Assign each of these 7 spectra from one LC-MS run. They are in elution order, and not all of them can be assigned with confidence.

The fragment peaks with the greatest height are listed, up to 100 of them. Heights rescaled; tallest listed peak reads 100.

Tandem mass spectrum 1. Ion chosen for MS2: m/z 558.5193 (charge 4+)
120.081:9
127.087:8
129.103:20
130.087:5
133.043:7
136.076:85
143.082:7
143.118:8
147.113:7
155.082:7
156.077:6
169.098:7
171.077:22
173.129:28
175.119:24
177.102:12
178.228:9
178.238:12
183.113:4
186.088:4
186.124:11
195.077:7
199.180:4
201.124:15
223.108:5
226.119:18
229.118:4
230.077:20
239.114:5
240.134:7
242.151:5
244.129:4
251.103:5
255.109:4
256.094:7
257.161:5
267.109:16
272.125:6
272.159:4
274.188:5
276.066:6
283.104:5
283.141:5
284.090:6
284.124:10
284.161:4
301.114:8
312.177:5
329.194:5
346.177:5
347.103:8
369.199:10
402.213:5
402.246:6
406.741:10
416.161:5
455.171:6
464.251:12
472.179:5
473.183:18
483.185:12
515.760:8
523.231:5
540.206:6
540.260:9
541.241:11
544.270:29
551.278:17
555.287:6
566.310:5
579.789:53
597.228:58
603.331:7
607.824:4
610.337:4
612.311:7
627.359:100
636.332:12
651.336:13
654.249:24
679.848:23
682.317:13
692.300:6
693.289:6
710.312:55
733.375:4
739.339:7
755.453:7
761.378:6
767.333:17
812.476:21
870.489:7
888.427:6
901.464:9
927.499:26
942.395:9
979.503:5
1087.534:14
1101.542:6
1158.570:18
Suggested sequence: HESENLYSIAC(+57.02)DK(+57.02)PQQVR
P(correct): 0.85
Runners-up: HESENLYSIAC(+57.02)D(+57.02)KPQQVR (0.05)
The doubt is over which residue is modified.
Monoisotopic mass: 2230.0437 Da
Precursor mass error: +2.0 ppm
Intensity explained: 59%
Bond coverage: 14 of 17
Order not shown by the fragments: H1-E2, S3-E4, P14-Q15
Matched peaks for the leading candidate: immonium C(cam) 133.04 | immonium Y 136.08 | int SI-CO 173.13 | y1 175.12 | int SI-H2O 183.11 | int SI 201.12 | int YS-CO 223.11 | int PQ 226.12 | a2 239.11 | int YS 251.10 | y2-NH3 257.16 | b2 267.11 | int SIA 272.16 | y2 274.19 | int C(+57.02)D 276.07 | int AC(+57.02)D 347.10 | y3 402.25 | y6(2+) 406.74 | y7(2+) 464.25 | b4 483.19 | y8(2+) 544.27 | y9(2+) 579.79 | b5 597.23 | y5-NH3 610.34 | y5 627.36 | y10(2+) 636.33 | y11(2+) 679.85 | a6 682.32 | b6-H2O 692.30 | b6-NH3 693.29 | b6 710.31 | y12(2+) 761.38 | y6 812.48 | y7 927.50 | b8-H2O 942.40 | y8 1087.53 | y9 1158.57

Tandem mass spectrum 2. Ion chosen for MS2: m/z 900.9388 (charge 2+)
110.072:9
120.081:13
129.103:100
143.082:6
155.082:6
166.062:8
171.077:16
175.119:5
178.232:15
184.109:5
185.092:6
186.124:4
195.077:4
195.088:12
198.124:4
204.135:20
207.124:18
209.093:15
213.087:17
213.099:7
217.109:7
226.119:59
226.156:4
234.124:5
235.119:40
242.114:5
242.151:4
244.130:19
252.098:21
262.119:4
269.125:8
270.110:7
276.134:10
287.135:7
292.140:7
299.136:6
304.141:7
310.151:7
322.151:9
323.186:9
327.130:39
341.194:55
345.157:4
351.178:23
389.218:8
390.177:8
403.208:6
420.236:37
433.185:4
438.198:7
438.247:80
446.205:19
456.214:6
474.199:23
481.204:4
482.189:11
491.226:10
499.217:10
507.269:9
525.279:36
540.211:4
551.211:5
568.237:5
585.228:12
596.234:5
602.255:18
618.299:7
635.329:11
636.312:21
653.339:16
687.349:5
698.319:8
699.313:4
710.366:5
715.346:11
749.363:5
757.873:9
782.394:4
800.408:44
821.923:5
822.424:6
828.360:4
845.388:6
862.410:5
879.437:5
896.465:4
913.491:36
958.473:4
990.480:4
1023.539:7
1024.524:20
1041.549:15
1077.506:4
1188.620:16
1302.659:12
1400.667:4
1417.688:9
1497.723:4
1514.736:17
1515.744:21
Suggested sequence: (+43.01)-DKPDNFQLFQSPHGK
P(correct): 0.85
Runners-up: none of these (0.15)
Monoisotopic mass: 1799.8591 Da
Precursor mass error: +2.2 ppm
Intensity explained: 63%
Bond coverage: 13 of 14
Order not shown by the fragments: G14-K15
Matched peaks: immonium H 110.07 | immonium F 120.08 | y1-H2O 129.10 | y2-H2O 186.12 | y2 204.14 | b2-H2O 269.13 | b2-NH3 270.11 | b2 287.14 | int PHG 292.14 | int SPH-H2O 304.14 | int SPH 322.15 | y3-H2O 323.19 | int PDN 327.13 | y3 341.19 | int FQL 389.22 | int NFQ 390.18 | y4-H2O 420.24 | y4 438.25 | int PDNF 474.20 | b4-H2O 481.20 | b4-NH3 482.19 | b4 499.22 | y5-H2O 507.27 | y5 525.28 | b5-NH3 596.23 | int PDNFQ 602.26 | y6-H2O 635.33 | y6-NH3 636.31 | y6 653.34 | int PDNFQL 715.35 | y13-NH3(2+) 749.36 | y13(2+) 757.87 | y7-H2O 782.39 | y7 800.41 | y14(2+) 821.92 | y14(2+) M+1 822.42 | y8-NH3 896.47 | y8 913.49 | y9-H2O 1023.54 | y9-NH3 1024.52 | y9 1041.55 | y10 1188.62 | y11 1302.66 | y12-NH3 1400.67 | y12 1417.69 | y13-NH3 1497.72 | y13 1514.74 | y13 M+1 1515.74

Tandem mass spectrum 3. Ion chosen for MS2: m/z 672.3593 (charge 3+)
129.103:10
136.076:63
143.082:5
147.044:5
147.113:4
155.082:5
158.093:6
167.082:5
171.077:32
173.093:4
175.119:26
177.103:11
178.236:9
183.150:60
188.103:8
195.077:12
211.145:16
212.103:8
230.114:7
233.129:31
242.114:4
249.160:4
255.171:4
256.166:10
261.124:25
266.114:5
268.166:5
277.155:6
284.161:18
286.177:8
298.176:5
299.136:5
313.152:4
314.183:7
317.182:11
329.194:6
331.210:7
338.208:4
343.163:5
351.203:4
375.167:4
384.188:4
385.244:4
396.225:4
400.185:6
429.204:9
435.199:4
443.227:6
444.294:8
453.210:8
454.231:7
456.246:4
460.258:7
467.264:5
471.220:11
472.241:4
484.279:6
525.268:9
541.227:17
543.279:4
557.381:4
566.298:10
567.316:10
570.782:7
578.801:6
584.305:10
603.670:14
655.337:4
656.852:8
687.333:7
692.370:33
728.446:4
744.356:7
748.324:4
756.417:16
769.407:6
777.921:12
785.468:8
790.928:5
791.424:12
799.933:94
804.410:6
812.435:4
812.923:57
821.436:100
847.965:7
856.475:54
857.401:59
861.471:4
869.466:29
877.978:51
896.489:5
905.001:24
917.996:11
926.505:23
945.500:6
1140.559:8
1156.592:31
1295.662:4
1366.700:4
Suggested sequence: YPISK(+43.01)ARPNC(+57.02)GGNLLGVR
P(correct): 0.85
Runners-up: none of these (0.15)
Monoisotopic mass: 2014.0531 Da
Precursor mass error: +1.5 ppm
Intensity explained: 49%
Bond coverage: 14 of 17
Order not shown by the fragments: P8-N9, G12-N13, G16-V17
Matched peaks: immonium Y 136.08 | y1-NH3 158.09 | y1 175.12 | int PI-CO 183.15 | int PI 211.15 | int PN 212.10 | a2 233.13 | b2 261.12 | int PIS 298.18 | y3-NH3 314.18 | y3 331.21 | b4-H2O 443.23 | y4 444.29 | y5 557.38 | y11(2+) 578.80 | y12(2+) 656.85 | y13(2+) 692.37 | y7 728.45 | y14-NH3(2+) 769.41 | y14(2+) 777.92 | y8 785.47 | y15-H2O(2+) 812.44 | y15-NH3(2+) 812.92 | y15(2+) 821.44 | y16-NH3(2+) 869.47 | y16(2+) 877.98 | y17-NH3(2+) 918.00 | y17(2+) 926.51 | y9 945.50 | y11 1156.59 | y12-NH3 1295.66 | y13-NH3 1366.70

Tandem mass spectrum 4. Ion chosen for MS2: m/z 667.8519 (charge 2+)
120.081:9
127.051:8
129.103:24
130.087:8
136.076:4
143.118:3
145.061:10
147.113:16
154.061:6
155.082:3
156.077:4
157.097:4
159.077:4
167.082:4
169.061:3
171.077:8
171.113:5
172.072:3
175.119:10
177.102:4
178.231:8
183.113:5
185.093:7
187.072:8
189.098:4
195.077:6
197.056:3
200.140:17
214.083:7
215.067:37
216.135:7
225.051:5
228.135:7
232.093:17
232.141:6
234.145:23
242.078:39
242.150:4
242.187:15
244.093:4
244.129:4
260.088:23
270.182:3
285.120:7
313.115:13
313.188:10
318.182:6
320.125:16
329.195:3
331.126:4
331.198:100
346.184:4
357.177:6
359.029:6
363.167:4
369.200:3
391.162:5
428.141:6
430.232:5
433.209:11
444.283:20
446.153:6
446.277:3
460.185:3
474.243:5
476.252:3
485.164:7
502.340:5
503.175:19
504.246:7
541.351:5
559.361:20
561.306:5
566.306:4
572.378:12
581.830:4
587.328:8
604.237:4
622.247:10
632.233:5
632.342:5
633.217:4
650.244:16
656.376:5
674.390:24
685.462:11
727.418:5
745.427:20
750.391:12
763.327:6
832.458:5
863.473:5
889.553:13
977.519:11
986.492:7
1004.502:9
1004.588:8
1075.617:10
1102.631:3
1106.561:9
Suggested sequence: (+57.02)-DSADGFLKIPSK
P(correct): 0.75
Runners-up: D(+57.02)SADGFLKIPSK (0.10)
The doubt is over which residue is modified.
Matched peaks for the leading candidate: immonium F 120.08 | y1-H2O 129.10 | y1-NH3 130.09 | a1 145.06 | y1 147.11 | int PS-CO 157.10 | int SA 159.08 | int PS-H2O 167.08 | int PS 185.09 | int AD 187.07 | y2-H2O 216.14 | a2 232.09 | y2 234.15 | b2-H2O 242.08 | int LK 242.19 | int ADG 244.09 | b2 260.09 | b3-H2O 313.12 | y3-H2O 313.19 | int GFL 318.18 | int DGF 320.13 | b3 331.13 | y3 331.20 | int ADGF 391.16 | b4-H2O 428.14 | int DGFL 433.21 | y4 444.28 | b4 446.15 | int GFLK 446.28 | b5-H2O 485.16 | int FLKI 502.34 | b5 503.18 | y5 572.38 | y11(2+) 581.83 | a6 622.25 | b6-H2O 632.23 | b6 650.24 | y6 685.46 | b7 763.33 | y8 889.55 | b9-H2O 986.49 | b9 1004.50 | y9 1004.59 | y10 1075.62

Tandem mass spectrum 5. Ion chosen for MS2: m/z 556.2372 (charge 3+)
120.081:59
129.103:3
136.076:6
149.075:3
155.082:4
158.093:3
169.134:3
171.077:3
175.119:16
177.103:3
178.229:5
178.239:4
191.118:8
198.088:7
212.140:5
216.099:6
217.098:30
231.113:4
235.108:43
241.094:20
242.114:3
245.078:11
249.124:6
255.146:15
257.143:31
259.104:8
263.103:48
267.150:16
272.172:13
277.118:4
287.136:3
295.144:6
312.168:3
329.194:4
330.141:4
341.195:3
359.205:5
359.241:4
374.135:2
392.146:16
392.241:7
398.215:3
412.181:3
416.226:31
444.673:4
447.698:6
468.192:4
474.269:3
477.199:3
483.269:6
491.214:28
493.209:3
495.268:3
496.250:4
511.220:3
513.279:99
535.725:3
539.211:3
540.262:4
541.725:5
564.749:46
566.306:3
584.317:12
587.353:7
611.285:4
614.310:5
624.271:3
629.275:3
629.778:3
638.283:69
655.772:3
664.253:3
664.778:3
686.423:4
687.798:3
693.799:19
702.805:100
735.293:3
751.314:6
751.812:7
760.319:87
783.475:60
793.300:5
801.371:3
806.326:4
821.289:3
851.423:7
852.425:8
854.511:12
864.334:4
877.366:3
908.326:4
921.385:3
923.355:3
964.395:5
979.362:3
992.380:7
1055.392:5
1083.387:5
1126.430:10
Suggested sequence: unassigned

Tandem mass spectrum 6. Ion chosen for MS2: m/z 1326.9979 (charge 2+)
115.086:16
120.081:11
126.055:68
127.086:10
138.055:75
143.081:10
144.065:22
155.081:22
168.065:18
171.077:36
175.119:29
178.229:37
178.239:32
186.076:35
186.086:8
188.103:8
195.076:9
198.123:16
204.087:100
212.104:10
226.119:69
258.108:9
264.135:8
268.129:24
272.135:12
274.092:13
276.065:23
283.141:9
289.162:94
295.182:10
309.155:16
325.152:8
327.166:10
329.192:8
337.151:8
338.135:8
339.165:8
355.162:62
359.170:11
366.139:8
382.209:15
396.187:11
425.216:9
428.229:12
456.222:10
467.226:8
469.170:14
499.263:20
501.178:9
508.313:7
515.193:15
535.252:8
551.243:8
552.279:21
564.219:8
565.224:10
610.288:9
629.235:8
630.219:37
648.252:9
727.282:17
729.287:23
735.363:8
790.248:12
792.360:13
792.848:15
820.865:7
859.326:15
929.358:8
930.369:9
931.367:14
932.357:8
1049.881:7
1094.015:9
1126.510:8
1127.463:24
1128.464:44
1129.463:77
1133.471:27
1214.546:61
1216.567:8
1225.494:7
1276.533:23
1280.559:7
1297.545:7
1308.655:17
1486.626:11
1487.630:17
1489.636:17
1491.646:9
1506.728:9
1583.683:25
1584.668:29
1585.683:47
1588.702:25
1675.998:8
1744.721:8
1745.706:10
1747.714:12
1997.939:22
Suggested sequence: DC(+57.02)PQEC(+57.02)DC(+57.02)PPNFPTAMYC(+57.02)DNR(+6.02)
P(correct): 0.65
Runners-up: none of these (0.35)
Matched peaks: immonium F 120.08 | b2 276.07 | y2 295.18 | b4 501.18 | b5 630.22 | b6 790.25 | y9 1133.47 | y10 1280.56 | y12 1491.65 | y13 1588.70

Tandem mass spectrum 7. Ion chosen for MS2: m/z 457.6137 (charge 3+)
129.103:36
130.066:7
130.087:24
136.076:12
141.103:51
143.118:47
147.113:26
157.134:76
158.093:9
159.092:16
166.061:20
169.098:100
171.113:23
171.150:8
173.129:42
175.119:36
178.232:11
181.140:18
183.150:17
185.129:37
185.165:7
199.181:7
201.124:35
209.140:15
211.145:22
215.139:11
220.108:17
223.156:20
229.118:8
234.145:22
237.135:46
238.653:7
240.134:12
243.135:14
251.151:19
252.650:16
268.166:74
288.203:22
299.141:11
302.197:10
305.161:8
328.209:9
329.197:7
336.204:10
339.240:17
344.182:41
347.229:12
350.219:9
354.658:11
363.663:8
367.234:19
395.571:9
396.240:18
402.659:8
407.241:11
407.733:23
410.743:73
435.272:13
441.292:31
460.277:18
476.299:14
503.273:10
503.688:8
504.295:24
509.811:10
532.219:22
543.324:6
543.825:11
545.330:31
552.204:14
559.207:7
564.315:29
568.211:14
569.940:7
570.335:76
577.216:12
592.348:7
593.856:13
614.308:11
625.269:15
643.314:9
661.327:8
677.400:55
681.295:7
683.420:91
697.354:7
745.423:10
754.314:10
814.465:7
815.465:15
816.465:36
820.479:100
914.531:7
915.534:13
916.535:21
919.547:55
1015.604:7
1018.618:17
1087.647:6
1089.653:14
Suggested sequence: IAPAVVHIELFR(+6.02)
P(correct): 0.99
Runners-up: nothing close
Monoisotopic mass: 1369.8177 Da
Precursor mass error: +1.1 ppm
Intensity explained: 38%
Bond coverage: 10 of 11
Order not shown by the fragments: I1-A2
Matched peaks: a2 157.13 | y1 181.14 | b2 185.13 | int APA 240.13 | int PAV 268.17 | y2 328.21 | int VVH 336.20 | int VHI 350.22 | int PAVV 367.23 | y10(3+) 396.24 | int AVVH 407.24 | y6(2+) 410.74 | y3 441.29 | y7(2+) 460.28 | int PAVVH 504.30 | y8(2+) 509.81 | y9(2+) 545.33 | y4 570.34 | y10(2+) 593.86 | y5 683.42 | y6 820.48 | y7 919.55 | y8 1018.62 | y9 1089.65

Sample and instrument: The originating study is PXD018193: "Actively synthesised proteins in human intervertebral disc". The biological source of the sample is Homo sapiens. Experimental condition: material: nucleus pulposus; clinical group: adolescent idiopathic scoliosis (young, non-degenerated); treatment: ex vivo explant culture with heavy arginine and lysine in hypoxia (1% oxygen); time: 7 days; medium: arginine- and lysine-free alpha-MEM with 10% dialysed FBS, Arg6 and Lys4. For digestion, trypsin was used. Instrument and fragmentation method: Orbitrap Fusion Lumos, HCD.